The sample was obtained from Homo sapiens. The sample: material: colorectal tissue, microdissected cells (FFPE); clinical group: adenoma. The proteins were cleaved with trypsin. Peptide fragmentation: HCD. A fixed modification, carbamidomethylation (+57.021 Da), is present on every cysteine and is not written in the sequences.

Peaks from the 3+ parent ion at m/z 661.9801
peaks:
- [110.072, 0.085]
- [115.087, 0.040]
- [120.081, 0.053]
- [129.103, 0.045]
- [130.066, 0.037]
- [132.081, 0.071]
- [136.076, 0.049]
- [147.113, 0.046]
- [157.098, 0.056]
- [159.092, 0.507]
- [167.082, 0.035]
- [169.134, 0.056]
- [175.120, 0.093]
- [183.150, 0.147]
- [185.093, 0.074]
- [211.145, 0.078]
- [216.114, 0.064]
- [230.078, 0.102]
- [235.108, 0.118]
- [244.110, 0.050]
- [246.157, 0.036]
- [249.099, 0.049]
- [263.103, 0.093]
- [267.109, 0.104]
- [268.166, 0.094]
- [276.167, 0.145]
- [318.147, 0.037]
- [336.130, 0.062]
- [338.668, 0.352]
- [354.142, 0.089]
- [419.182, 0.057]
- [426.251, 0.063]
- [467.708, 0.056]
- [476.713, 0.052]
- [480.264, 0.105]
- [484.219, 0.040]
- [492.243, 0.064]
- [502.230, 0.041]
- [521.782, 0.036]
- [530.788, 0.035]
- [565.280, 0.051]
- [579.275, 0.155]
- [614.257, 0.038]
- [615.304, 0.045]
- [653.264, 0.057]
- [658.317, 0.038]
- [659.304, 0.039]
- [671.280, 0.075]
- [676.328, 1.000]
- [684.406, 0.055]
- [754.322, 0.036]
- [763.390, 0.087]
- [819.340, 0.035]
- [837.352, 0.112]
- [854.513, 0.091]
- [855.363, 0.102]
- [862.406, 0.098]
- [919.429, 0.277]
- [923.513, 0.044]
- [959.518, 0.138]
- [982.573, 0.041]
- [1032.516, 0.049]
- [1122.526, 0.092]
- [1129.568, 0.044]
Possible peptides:
  EHSPYGPSPLGWPSSETR (75%)
  Q(deam)HSPYGPSPLGWPSSETR (10%)
Fragment matches for the first candidate:
175.120 → y1
276.167 → y2
492.243 → y4
579.275 → y5
676.328 → y6
338.668 → y6 2+
862.406 → y7
919.429 → y8
1032.516 → y9
1129.568 → y10
267.109 → b2
354.142 → b3
614.257 → b5
671.280 → b6
855.363 → b8
476.713 → b9 2+
1122.526 → b11
658.317 → y6-H2O
659.304 → y6-NH3
249.099 → b2-H2O
336.130 → b3-H2O
653.264 → b6-H2O
837.352 → b8-H2O
419.182 → b8-H2O 2+
467.708 → b9-H2O 2+
157.098 → internal SP-CO
167.082 → internal SP-H2O
183.150 → internal PL-CO
185.093 → internal SP
211.145 → internal PL
216.114 → internal GW-CO
244.110 → internal GW
268.166 → internal PLG
318.147 → internal PYG
502.230 → internal PYGPS
110.072 → imm(H)
136.076 → imm(Y)
159.092 → imm(W)